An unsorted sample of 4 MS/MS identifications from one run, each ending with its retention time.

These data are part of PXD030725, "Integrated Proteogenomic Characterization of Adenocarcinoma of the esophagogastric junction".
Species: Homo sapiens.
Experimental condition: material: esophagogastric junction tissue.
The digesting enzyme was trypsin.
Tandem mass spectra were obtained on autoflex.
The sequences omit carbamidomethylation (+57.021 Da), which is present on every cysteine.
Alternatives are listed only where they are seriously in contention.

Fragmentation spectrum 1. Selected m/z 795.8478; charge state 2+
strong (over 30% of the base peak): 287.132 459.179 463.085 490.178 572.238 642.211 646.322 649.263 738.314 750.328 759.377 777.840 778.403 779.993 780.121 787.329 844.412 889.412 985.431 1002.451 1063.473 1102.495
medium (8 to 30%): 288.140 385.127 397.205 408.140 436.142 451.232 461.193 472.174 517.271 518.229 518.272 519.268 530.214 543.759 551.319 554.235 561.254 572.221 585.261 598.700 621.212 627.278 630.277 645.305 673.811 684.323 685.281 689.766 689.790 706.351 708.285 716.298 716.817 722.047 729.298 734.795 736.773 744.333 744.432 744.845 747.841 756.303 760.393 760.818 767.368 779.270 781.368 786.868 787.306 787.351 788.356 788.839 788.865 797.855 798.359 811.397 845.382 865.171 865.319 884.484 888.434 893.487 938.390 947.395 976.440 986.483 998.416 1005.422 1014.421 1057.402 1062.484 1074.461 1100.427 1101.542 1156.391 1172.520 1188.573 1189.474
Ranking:
* EGDTSVNENQDLNR	very high, 99%
Fragment matches:
y8: 1002.451
y6: 759.377
b5: 490.178
y8-NH3: 985.431
y11++: 645.305
y10: 1188.573
y7: 888.434
b11: 1189.474
b5-H2O: 472.174
prec-NH3++: 787.351
y4: 517.271
b7-H2O: 685.281
b10-NH3: 1057.402
y9: 1101.542
tR = 11.4 min

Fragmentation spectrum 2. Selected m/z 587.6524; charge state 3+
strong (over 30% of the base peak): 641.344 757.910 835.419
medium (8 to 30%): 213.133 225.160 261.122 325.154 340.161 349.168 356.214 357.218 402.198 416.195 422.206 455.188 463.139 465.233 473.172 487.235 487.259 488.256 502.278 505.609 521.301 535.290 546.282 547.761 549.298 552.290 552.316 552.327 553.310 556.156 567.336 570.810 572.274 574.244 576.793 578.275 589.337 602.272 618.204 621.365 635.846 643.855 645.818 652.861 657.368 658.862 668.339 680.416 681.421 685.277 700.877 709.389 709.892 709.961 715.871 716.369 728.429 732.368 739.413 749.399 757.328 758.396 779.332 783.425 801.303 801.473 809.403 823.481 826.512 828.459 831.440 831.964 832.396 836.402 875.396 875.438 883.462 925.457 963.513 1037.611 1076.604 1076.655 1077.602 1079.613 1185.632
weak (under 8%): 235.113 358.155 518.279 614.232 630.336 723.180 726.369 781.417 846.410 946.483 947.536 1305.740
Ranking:
* VFPNQVLKPFLEDSK	very high, 99%
Fragment matches:
y7: 835.419
y13++: 757.910
y14++: 831.440
y13+++: 505.609
y12++ iso1: 709.892
y3: 349.168
y9: 1076.604
y12++: 709.389
y8: 963.513
int. PNQVL: 552.316
y13-NH3++: 749.399
int. PNQ: 340.161
y12-NH3++: 700.877
y11-NH3++: 643.855
b6-NH3: 668.339
b7-NH3: 781.417
y8-NH3: 946.483
tR = 63.8 min

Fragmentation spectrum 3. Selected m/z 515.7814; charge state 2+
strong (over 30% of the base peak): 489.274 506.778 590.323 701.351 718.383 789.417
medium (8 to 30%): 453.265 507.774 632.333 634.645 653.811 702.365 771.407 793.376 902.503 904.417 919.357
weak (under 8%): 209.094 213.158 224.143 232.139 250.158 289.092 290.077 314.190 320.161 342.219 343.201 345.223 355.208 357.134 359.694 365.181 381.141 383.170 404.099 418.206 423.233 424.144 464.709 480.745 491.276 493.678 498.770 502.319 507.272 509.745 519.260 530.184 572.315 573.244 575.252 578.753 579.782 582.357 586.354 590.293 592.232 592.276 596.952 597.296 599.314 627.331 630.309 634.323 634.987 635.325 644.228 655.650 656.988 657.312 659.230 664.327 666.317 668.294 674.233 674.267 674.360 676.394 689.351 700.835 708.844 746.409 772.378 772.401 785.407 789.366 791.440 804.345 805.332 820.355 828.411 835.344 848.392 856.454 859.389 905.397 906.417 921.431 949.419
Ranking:
* QLAQTGSLGR	very high, 99%
Fragment matches:
y8: 789.417
y6: 590.323
prec-H2O++: 506.778
y5: 489.274
y7: 718.383
y7-NH3: 701.351
y9: 902.503
y8-H2O: 771.407
b9: 856.454
b4-H2O: 423.233
y2: 232.139
prec-NH3++: 507.272
y3: 345.223
y7++: 359.694
y8-NH3: 772.401
b6: 599.314
y6-H2O: 572.315
tR = 15.2 min

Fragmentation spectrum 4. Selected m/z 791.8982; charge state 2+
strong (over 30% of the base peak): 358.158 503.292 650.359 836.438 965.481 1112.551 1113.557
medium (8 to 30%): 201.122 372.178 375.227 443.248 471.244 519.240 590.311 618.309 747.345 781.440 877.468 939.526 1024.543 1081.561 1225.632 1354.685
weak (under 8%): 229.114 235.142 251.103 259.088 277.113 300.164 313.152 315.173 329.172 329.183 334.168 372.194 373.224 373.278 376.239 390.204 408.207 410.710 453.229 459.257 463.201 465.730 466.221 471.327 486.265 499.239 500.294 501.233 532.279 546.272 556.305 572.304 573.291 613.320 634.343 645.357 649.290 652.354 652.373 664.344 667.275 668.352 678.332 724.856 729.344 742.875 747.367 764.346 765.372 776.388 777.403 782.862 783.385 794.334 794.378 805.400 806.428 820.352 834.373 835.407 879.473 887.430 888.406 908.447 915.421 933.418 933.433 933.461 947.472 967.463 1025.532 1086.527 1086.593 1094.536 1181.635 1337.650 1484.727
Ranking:
* VEELFEWFQSIR	very high, 99%
Fragment matches:
y7: 965.481
y6: 836.438
y8 iso1: 1113.557
y5: 650.359
y8: 1112.551
b3: 358.158
y4: 503.292
y9: 1225.632
b5: 618.309
b4: 471.244
y10: 1354.685
int. EEL: 372.178
int. EELF: 519.240
a4: 443.248
a2: 201.122
prec-NH3++: 783.385
b2: 229.114
b4-H2O: 453.229
y4-NH3: 486.265
int. ELF: 390.204
b7: 933.433
y9++: 613.320
y10-NH3: 1337.650
y8-H2O: 1094.536
y7-H2O: 947.472
b6-H2O: 729.344
int. QSI: 329.183
b7-H2O: 915.421
tR = 83.7 min